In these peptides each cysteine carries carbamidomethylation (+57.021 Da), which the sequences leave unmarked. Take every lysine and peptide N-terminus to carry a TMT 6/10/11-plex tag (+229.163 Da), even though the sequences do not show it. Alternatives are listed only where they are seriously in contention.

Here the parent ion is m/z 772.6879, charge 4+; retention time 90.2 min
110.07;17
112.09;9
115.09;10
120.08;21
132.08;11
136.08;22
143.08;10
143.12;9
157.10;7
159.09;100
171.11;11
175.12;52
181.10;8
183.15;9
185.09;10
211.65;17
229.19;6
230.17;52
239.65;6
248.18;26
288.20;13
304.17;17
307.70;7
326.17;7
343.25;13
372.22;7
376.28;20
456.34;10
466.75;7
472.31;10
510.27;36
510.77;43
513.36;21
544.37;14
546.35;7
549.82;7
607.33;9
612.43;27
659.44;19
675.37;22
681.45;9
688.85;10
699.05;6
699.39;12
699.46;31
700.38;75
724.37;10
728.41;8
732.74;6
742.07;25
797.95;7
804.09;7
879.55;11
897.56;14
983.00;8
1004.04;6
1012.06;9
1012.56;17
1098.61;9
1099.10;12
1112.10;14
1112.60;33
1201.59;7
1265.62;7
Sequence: LLGVSPTLINKYESGEIDPWEIR 99%
Chemical formula: C136[13C]8H229N31[15N]2O41
Calculated mass: 3086.7058 Da
Precursor mass error: +5.4 ppm
Matched intensity: 45%
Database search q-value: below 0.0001
Taxon: Synechococcus elongatus
Measured neutral mass: 3086.722 Da
Residues whose order the peaks leave open: P6-T7, N10-Y12, S14-D18, P19-E21
Ion assignments: 159.09 -> immonium W, 700.38 -> y5+, 175.12 -> y1+, 230.17 -> intact tag, 699.46 -> b5+, 612.43 -> b4+, 136.08 -> immonium Y, 513.36 -> b3+, 897.56 -> b7+, 288.20 -> y2+, 343.25 -> b1+, 879.55 -> b12++, 456.34 -> b2+, 681.45 -> b5-H2O+, 112.09 -> immonium R-NH3, 983.00 -> y14++, 326.17 -> int IDP, 1201.59 -> y10+

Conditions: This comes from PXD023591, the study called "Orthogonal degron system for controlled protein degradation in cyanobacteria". Species: Synechococcus elongatus PCC 7942 = FACHB-805. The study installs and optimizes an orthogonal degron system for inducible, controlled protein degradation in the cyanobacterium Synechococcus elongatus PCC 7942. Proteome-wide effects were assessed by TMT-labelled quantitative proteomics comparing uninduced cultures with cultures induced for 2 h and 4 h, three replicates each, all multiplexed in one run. The sample: strain: PCC 7942; method: TMT labelling, nanoLC-MS/MS Q Exactive HF-X, HCD DDA; mixed conditions: uninduced, 2 h induced, 4 h induced degron system (3 replicates each). Proteins were subjected to digestion with trypsin.